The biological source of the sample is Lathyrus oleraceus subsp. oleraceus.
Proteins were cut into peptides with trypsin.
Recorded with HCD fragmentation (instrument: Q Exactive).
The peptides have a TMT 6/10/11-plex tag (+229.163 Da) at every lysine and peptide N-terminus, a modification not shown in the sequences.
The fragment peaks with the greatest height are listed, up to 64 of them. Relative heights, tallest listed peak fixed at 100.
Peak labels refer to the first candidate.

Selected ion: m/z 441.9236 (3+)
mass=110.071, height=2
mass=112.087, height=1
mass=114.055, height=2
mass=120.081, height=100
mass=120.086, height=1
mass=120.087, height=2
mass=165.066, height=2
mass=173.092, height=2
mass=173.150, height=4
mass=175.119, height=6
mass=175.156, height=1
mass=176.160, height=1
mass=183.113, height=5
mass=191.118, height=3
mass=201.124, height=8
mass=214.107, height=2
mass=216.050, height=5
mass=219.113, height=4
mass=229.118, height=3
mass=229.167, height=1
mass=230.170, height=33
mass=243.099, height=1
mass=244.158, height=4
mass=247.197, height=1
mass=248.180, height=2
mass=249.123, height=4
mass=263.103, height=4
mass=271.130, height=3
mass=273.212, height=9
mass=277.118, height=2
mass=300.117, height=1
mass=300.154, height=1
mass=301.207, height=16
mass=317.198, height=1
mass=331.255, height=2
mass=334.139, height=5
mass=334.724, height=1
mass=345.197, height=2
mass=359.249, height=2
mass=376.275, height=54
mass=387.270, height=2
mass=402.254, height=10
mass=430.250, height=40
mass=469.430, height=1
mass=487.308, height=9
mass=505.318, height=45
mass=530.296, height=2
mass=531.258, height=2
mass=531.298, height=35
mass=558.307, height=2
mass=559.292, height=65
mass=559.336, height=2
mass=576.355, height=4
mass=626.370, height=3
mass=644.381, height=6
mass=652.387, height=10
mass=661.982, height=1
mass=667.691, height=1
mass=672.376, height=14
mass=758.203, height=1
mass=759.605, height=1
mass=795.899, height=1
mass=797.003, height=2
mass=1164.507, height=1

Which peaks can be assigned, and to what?
mz,ion
376.28,y1 +K
505.32,y2 +E
652.39,y3 +F
301.21,b1 +A
430.25,b2 +E
559.29,b3 +E
672.38,b4 +L
359.25,y1-NH3
487.31,y2-H2O
244.16,y2-H2O++
273.21,a1
402.25,a2
531.30,a3
644.38,a4
249.12,internal-FE-CO
277.12,internal-FE
120.08,imm(F)
230.17,tag ion

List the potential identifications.
AEELFEK, probability 98%

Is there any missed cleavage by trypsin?
None were missed.

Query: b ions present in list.
b1, b2, b3 and b4.

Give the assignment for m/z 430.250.
mz=430.250; ion=b2; description=the first 2 residues (AE), charge 1+